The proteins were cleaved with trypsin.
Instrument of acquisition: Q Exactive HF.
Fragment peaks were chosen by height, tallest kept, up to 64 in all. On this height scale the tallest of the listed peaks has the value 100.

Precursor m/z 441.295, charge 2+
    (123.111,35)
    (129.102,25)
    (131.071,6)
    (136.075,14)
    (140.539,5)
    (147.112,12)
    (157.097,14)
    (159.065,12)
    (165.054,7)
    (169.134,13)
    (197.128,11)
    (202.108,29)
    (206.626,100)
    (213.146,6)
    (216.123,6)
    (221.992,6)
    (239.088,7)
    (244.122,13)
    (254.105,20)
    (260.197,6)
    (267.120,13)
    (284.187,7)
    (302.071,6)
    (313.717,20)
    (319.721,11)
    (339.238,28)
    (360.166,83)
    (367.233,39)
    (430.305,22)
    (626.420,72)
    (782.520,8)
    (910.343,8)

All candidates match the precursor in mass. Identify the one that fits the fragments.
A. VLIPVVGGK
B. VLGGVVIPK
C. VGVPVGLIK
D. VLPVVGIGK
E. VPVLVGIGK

C: VGVPVGLIK.

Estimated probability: 99%
Peak assignments: a2 129.102, y1 147.112, b2 157.097, y2 260.197, y6^2 313.717, internal-PVGL 367.233, y4 430.305, y6 626.420, y8 782.520